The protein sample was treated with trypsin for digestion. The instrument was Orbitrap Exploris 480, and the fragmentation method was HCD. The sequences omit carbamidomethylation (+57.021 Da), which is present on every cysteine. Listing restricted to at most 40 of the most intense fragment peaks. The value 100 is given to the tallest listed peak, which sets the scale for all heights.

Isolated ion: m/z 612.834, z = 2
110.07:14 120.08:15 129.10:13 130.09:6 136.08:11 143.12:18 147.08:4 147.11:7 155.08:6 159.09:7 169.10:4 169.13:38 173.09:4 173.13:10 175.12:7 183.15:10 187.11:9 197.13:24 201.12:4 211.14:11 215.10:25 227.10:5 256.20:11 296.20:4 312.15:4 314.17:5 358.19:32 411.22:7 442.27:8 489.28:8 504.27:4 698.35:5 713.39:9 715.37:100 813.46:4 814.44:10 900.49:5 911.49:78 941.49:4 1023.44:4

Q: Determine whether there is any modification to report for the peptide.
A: None to report.

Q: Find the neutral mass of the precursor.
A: 1223.653 Da, obtained as 2 × (m/z − 1.00728).

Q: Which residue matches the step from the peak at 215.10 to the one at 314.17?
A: Observed 99.07, residue mass 99.07, matched to valine (V).

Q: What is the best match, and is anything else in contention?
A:
  VDVPVPEVQSR, very high, 99%

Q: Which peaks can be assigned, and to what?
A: y6 = 715.37, y8 = 911.49, internal VP-CO = 169.13, y6++ = 358.19, b2 = 215.10, internal VP = 197.13, y7 = 814.44, a2 = 187.11, y4 = 489.28, y1 = 175.12, b4 = 411.22, b3 = 314.17, internal PE = 227.10, y6-NH3 = 698.35, internal VPV = 296.20, internal DVP = 312.15

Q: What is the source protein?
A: NADH dehydrogenase [ubiquinone] 1 alpha subcomplex subunit 10, mitochondrial (NDUFA10, P34942), residues 195 to 205.